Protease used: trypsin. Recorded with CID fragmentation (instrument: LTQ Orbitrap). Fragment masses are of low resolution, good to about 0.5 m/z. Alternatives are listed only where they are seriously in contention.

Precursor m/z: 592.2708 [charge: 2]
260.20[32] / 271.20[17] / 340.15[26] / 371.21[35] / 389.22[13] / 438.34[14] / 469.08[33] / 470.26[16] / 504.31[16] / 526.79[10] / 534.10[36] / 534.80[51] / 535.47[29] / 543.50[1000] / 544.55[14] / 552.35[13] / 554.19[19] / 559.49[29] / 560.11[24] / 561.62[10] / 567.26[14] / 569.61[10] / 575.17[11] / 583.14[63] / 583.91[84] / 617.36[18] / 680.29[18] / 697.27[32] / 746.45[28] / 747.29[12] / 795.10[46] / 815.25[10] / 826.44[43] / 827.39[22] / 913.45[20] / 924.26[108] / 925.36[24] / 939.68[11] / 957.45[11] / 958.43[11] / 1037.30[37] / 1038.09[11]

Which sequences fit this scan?
RNS(+79.97)EIDELK
Probability correct: 99%
Other candidates: n/a

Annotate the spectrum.
260.20 is y2 | 340.15 is b3-H3PO4 | 371.21 is y3-H2O | 389.22 is y3 | 469.08 is b4-H3PO4 | 543.50 is precursor-H3PO4++ | 680.29 is b5 | 697.27 is b6-H3PO4 | 746.45 is y6 | 747.29 is y6 isotope | 826.44 is b7-H3PO4 | 827.39 is b7-H3PO4 isotope | 924.26 is b7 | 925.36 is b7 isotope | 1037.30 is b8

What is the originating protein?
Pericentrin (Pcnt, P48725), residues 1435 to 1443.